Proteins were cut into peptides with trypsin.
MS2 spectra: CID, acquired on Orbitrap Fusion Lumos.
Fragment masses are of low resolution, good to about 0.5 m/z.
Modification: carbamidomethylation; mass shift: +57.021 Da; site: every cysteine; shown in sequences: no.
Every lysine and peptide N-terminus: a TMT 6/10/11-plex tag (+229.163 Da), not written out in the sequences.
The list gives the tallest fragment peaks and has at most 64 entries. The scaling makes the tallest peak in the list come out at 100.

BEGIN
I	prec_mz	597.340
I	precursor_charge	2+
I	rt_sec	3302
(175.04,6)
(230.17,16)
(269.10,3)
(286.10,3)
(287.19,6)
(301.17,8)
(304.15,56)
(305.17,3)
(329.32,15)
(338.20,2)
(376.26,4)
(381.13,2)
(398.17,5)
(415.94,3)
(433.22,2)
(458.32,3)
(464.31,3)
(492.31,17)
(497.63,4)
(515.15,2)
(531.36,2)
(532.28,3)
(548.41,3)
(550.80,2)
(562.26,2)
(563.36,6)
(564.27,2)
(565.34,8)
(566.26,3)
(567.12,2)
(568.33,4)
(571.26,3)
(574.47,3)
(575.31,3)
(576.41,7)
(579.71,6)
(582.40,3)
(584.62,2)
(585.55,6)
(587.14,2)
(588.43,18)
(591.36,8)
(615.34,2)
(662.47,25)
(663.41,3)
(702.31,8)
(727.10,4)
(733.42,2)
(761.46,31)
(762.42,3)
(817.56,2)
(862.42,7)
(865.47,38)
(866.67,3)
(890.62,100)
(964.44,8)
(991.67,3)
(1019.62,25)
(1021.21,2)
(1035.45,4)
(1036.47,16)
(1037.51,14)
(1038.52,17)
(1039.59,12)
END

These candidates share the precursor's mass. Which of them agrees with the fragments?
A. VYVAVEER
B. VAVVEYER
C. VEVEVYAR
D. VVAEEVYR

Best fit: A
Number of matched b and y ions: 13 for A, 9 for B, 6 for C and 7 for D.

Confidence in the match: 0.99
Labelled peaks: 175.04 y1; 304.15 y2; 433.22 y3; 532.28 y4; 702.31 y6; 865.47 y7; 329.32 b1; 492.31 b2; 591.36 b3; 662.47 b4; 761.46 b5; 890.62 b6; 1019.62 b7; 286.10 y2-H2O; 287.19 y2-NH3; 301.17 a1; 464.31 a2; 563.36 a3; 588.43 precursor-H2O++; 663.41 b4 isotope; 762.42 b5 isotope